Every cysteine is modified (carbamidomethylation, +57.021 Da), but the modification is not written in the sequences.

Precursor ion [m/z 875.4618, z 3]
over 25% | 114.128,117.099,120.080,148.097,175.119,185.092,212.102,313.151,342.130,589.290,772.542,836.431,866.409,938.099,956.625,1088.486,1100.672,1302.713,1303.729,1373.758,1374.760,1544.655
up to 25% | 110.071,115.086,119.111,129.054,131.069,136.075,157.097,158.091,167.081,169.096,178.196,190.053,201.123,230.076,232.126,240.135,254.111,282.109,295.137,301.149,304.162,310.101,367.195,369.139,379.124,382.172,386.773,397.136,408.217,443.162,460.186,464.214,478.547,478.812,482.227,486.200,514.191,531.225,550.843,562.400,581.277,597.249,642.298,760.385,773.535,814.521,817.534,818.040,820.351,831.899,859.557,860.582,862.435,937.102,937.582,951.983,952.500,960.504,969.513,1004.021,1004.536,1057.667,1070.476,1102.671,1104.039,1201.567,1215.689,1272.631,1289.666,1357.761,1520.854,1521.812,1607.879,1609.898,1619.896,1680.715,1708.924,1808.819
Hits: {"[+32.0564]-NSSPSISPNTSFASDGSPSPLGGIK[+32.0564]R": "90%"}
Modifications: a deuterated dimethyl label on the N-terminus and a deuterated dimethyl label on K25
Monoisotopic mass: 2623.3693 Da
Source protein: 5'-3' exoribonuclease 2 (Xrn2, Q9DBR1)
Protein positions: 469-494
Residues the ladder does not order: N1-I6, P8-N9, G16-S17, P20-L21, G22-K25
Identified fragments:
* 119.111 = a1
* 120.080 = immonium F
* 158.091 = y1-NH3
* 175.119 = y1
* 295.137 = internal PNT-H2O
* 313.151 = internal PNT
* 386.773 = y7(2+)
* 478.812 = y9(2+)
* 550.843 = y11(2+)
* 562.400 = y5
* 772.542 = y7
* 859.557 = y8
* 951.983 = y19-NH3(2+)
* 956.625 = y9
* 960.504 = y19(2+)
* 1004.021 = y20(2+)
* 1100.672 = y11
* 1215.689 = y12
* 1302.713 = y13
* 1373.758 = y14
* 1374.760 = y14+i
* 1520.854 = y15
* 1607.879 = y16
* 1708.924 = y17

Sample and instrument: Organism of origin: Mus musculus. Experimental condition: strain: C57BL/6; material: primary cortical neurons (embryonic, 7 days in vitro); medium: neurobasal medium with B27; extract: N-terminal peptide enrichment (TAILS); fraction: fraction 1. Digestion enzyme: trypsin. Acquisition details: instrument LTQ Orbitrap, fragmentation HCD.